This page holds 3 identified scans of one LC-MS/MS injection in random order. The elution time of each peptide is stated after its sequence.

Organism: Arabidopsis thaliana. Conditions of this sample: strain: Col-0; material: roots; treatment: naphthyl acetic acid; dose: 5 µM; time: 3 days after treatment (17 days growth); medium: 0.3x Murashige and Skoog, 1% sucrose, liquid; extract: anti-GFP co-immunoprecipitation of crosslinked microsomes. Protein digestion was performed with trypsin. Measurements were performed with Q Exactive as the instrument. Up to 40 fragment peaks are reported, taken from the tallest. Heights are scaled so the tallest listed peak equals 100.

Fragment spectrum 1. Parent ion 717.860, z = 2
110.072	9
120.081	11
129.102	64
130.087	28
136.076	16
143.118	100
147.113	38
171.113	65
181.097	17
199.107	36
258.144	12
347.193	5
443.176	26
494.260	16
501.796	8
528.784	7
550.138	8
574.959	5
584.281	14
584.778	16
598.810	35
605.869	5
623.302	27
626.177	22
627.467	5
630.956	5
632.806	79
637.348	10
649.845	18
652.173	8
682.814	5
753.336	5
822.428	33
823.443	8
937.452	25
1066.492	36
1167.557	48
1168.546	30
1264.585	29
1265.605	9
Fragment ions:
m/z 147.113: y1
m/z 347.193: y3
m/z 494.260: y4
m/z 623.302: y5
m/z 822.428: y7
m/z 937.452: y8
m/z 1066.492: y9
m/z 1167.557: y10
m/z 584.281: y10^2+
m/z 1264.585: y11
m/z 632.806: y11^2+
m/z 171.113: b2
m/z 129.102: y1-H2O
m/z 130.087: y1-NH3
m/z 258.144: y2-H2O
m/z 143.118: a2
m/z 181.097: int PT-H2O
m/z 199.107: int PT
m/z 443.176: int PTED
m/z 120.081: Imm-F
m/z 584.778: y10^2+ isotope
Shortlist: {"AVPTEDAKEFAEK": "99%"}
Elution time: 38.1 minutes

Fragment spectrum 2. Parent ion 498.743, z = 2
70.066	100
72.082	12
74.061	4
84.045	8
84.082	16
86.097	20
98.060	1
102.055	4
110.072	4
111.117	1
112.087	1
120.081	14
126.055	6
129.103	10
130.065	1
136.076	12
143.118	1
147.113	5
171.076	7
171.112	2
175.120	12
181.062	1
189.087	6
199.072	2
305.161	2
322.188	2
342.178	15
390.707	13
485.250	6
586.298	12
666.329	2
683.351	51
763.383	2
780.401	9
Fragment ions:
m/z 175.120: y1
m/z 322.188: y2
m/z 485.250: y3
m/z 586.298: y4
m/z 683.351: y5
m/z 342.178: y5^2+
m/z 780.401: y6
m/z 390.707: y6^2+
m/z 305.161: y2-NH3
m/z 666.329: y5-NH3
m/z 763.383: y6-NH3
m/z 199.072: b2-H2O
m/z 102.055: a1
m/z 189.087: a2
m/z 70.066: Imm-P
m/z 74.061: Imm-T
m/z 84.045: Imm-E-H2O
m/z 112.087: Imm-R-NH3
m/z 120.081: Imm-F
m/z 136.076: Imm-Y
Shortlist: {"ESPPTYFR": "99%"}
Elution time: 41.1 minutes

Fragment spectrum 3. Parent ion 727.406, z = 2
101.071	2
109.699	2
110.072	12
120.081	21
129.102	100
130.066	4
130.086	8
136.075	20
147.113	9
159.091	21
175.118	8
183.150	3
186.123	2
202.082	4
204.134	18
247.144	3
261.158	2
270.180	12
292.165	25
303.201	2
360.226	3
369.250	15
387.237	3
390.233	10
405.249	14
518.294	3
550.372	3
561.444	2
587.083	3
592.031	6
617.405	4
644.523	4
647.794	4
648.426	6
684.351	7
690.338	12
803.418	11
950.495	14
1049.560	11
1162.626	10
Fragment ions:
m/z 147.113: y1
m/z 204.134: y2
m/z 303.201: y3
m/z 390.233: y4
m/z 518.294: y5
m/z 690.338: y7
m/z 803.418: y8
m/z 950.495: y9
m/z 1049.560: y10
m/z 292.165: b2
m/z 405.249: b3
m/z 129.102: y1-H2O
m/z 130.086: y1-NH3
m/z 186.123: y2-H2O
m/z 387.237: b3-H2O
m/z 247.144: int VF
m/z 261.158: int FL
m/z 360.226: int LVF
m/z 101.071: Imm-Q
m/z 120.081: Imm-F
m/z 136.075: Imm-Y
Shortlist: {"YKLVFLGDQSVGK": "99%"}
Elution time: 59.1 minutes